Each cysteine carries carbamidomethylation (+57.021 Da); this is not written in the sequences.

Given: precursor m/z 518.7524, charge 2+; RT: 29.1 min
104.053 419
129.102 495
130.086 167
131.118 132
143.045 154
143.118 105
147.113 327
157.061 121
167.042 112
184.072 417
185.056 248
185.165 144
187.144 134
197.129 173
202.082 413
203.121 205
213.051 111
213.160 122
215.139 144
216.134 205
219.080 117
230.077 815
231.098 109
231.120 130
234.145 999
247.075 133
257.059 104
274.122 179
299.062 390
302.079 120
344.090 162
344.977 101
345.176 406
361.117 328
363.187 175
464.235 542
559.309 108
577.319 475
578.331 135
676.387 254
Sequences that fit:
- NDMVLTESK (near certain)
Molecular formula: C42H73N11O17S
Intensity explained: 74%
Bond coverage: 7 of 8
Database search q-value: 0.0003
Protein match: Protein Obscurin (Obsc, A8DYP0)
Annotated peaks:
M immonium	104.053
y1-H2O	129.102
y1-NH3	130.086
y1	147.113
internal VL-CO	185.165
internal LT-CO	187.144
internal LT-H2O	197.129
a2	202.082
b2-NH3	213.051
internal VL	213.160
internal LT	215.139
y2-H2O	216.134
internal DM-CO	219.080
b2	230.077
internal TE	231.098
y2	234.145
internal DM	247.075
b3-NH3	344.090
y3-H2O	345.176
b3	361.117
y3	363.187
y4	464.235
y5-H2O	559.309
y5	577.319
y6	676.387

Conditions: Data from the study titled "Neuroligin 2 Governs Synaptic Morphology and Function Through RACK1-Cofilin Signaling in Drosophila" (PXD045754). In terms of species, the sample is from Drosophila melanogaster. Experimental condition: extract: affinity pull-down. For digestion, trypsin was used. Instrument and fragmentation method: Q Exactive, HCD.